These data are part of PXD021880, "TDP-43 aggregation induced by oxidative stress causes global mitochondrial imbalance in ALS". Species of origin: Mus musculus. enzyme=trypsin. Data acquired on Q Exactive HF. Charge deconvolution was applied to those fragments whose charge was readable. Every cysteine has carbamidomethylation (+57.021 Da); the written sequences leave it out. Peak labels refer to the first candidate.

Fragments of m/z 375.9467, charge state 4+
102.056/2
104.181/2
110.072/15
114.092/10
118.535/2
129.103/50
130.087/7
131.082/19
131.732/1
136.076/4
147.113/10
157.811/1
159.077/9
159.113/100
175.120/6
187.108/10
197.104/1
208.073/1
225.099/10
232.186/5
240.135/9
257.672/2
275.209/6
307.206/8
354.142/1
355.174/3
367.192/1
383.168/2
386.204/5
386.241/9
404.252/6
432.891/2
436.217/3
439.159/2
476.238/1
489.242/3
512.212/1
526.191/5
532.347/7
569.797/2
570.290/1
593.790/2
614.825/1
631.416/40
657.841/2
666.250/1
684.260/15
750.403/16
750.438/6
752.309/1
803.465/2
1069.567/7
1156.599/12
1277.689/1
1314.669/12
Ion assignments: 147.113 y1; 275.209 y2; 404.252 y3; 532.347 y4; 631.416 y5; 803.465 y7; 1069.567 y9; 1156.599 y10; 386.204 y10 3+; 1314.669 y12; 657.841 y12 2+; 187.108 b2; 129.103 y1-H2O; 130.087 y1-NH3; 386.241 y3-H2O; 257.672 y4-H2O 2+; 307.206 y5-H2O 2+; 569.797 y10-H2O 2+; 570.290 y10-NH3 2+; 159.113 a2; 131.082 SA-CO internal; 159.077 SA internal; 197.104 SH-CO internal; 225.099 SH internal; 354.142 SHE internal; 383.168 SASH internal; 439.159 HEGD internal; 102.056 imm. E; 110.072 imm. H
Putative IDs:
* SVSASHEGDVKEKK [99%]
PTMs: none | Chemical formula: C62H105N19O24 | Mass error: -0.2 ppm | Bonds covered: 9 of 13 | Source protein: Delta(14)-sterol reductase LBR (Lbr, Q3U9G9) | Protein positions: 101-114 | Species: Mus musculus | Precursor neutral mass: 1499.758 Da